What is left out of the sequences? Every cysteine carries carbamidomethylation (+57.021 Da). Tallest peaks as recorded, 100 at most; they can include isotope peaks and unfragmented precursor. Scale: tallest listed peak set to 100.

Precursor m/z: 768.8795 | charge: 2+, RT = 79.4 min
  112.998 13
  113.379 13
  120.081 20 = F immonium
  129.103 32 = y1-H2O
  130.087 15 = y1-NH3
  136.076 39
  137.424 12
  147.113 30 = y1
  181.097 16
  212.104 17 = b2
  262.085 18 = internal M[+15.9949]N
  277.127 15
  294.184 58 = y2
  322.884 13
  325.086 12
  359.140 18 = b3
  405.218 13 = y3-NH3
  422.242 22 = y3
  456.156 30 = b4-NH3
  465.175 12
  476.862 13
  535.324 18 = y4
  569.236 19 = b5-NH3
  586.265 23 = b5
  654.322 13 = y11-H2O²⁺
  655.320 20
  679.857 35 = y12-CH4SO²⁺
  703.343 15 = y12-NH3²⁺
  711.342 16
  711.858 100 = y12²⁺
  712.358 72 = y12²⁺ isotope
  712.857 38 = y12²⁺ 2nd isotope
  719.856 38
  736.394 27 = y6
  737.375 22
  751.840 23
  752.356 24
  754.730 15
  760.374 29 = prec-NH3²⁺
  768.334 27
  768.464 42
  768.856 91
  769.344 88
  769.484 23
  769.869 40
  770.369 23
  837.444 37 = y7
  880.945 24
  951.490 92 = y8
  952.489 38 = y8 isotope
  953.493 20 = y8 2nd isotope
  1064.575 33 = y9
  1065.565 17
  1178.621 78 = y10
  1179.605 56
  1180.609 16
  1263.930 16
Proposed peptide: NPM[+15.9949]NLNTNSLQFK
Estimated probability: 99%
Mods: oxidation on M3
Formula: C65H105N19O22S
Monoisotopic mass: 1535.7402 Da
Intensity explained: 55%
Backbone bonds with an ion: 11 of 12
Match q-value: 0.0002
Source protein: ATP-dependent RNA helicase DBP6 (DBP6, P53734)
Neutral mass: 1535.744 Da

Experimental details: The sample was sourced from Saccharomyces cerevisiae. Sample details: treatment: anti-FLAG pull-down (bait Xrn1-FLAG); extract: SDS-PAGE in-gel tryptic digest. Cleavage enzyme: trypsin. Fragmentation was carried out by HCD, with Q Exactive as the instrument.